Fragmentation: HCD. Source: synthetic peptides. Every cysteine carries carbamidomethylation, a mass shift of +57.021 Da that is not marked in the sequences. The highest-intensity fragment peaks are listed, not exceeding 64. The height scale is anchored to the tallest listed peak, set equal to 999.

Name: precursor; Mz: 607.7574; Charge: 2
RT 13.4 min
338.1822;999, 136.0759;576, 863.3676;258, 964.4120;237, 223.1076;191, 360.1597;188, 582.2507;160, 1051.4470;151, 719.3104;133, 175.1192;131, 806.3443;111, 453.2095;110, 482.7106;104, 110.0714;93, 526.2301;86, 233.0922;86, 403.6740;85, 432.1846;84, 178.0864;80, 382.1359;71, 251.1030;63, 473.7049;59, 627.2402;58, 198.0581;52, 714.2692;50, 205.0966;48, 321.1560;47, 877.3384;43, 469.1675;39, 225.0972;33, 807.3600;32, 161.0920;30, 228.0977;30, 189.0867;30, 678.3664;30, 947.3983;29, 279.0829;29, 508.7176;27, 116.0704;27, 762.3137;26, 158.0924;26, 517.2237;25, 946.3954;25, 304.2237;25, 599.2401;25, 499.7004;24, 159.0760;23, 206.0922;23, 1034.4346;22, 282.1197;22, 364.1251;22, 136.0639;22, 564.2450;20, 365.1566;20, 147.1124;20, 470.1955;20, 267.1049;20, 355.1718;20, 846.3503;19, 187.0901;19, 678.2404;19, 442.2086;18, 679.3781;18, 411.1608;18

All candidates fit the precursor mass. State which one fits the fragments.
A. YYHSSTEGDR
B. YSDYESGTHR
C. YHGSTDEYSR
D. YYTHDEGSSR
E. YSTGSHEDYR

E: YSTGSHEDYR.

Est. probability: 99%
Peak identities: 110.0714 immonium H, 136.0759 immonium Y, 158.0924 y(1)-NH3, 159.0760 internal TG, 161.0920 internal ST-CO, 175.1192 y(1), 189.0867 internal ST, 223.1076 a(2), 225.0972 internal SH, 233.0922 b(2)-H2O, 251.1030 b(2), 282.1197 internal GSH, 321.1560 y(2)-NH3, 338.1822 y(2), 360.1597 y(5)²⁺, 364.1251 internal HED-H2O, 382.1359 internal HED, 403.6740 y(6)²⁺, 411.1608 internal GSHE, 432.1846 y(7)²⁺, 453.2095 y(3), 469.1675 internal SHED, 473.7049 y(8)-H2O²⁺, 482.7106 y(8)²⁺, 517.2237 y(9)-H2O²⁺, 526.2301 y(9)²⁺, 564.2450 y(4)-H2O, 582.2507 y(4), 599.2401 p-NH3²⁺, 719.3104 y(5), 762.3137 b(7), 806.3443 y(6), 863.3676 y(7), 877.3384 b(8), 946.3954 y(8)-H2O, 947.3983 y(8)-H2O isotope, 964.4120 y(8), 1051.4470 y(9)